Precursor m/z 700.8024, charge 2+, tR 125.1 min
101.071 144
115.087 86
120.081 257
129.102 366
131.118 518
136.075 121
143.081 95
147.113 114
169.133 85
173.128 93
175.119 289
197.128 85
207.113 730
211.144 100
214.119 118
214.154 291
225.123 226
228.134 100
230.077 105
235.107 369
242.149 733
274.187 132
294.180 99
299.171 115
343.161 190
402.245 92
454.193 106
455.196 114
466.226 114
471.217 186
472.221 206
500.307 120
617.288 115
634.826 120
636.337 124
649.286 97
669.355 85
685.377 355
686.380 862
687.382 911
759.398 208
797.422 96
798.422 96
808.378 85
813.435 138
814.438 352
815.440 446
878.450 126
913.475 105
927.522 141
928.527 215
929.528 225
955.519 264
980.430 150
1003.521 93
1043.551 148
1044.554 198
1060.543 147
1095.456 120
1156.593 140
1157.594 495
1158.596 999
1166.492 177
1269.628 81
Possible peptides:
#1 SFADGN[+0.9840]GDGIGDFK: 95%
Modified residues: deamidation on N6
Calculated mass: 1399.5892 Da
Precursor error: +0.8 ppm
Intensity explained: 19%
Bonds covered: 8 of 13
Precursor neutral mass: 1399.590 Da
Order taken from the database: S1-F2, G5-N6, G7-D8, G9-I10, G11-D12
Annotation:
imm(F)	120.08
y1-H2O	129.10
y1	147.11
a2	207.11
b2	235.11
y2	294.18
y4	466.23
y6	636.34
y8	808.38
y10	980.43
y11	1095.46
y12	1166.49

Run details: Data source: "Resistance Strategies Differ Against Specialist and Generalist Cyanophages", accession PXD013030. Recorded for this sample: organism: Synechococcus; treatment: cyanophage infection. Proteins were digested with trypsin. Instrument = Q Exactive; fragmentation = HCD.